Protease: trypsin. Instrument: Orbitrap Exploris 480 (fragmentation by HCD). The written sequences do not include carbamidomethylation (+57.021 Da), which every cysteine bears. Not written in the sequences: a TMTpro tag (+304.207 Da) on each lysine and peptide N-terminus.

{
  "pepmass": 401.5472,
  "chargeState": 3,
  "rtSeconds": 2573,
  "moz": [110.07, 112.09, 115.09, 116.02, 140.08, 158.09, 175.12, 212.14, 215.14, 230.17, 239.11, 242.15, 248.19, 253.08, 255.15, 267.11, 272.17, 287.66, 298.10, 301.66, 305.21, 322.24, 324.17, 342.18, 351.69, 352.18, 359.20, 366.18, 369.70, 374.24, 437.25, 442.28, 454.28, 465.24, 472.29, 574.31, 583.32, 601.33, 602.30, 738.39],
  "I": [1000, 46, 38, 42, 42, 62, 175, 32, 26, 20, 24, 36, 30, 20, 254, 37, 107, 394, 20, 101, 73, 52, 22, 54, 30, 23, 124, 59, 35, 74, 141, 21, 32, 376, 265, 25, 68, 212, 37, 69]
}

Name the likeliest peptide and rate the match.
CHELSPR [0.99]

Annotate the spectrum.
- immonium H, 110.07
- immonium R-NH3, 112.09
- y1-NH3, 158.09
- y1, 175.12
- internal HE-CO, 239.11
- y2-NH3, 255.15
- internal HE, 267.11
- y2, 272.17
- b2++, 301.66
- tag ion, 305.21
- y3-NH3, 342.18
- y3, 359.20
- b3++, 366.18
- y6++, 369.70
- a1, 437.25
- y4-H2O, 454.28
- b1, 465.24
- y4, 472.29
- a2, 574.31
- y5-H2O, 583.32
- y5, 601.33
- b2, 602.30
- y6, 738.39

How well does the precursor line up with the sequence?
The calculated m/z equals 401.5472; accordingly, the error equals -0.1 ppm.

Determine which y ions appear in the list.
y1, y2, y3, y4, y5 and y6.

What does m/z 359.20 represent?
m/z 359.20 represents y3, namely the last 3 residues (SPR), charge 1+.

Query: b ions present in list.
b1, b2 and b3.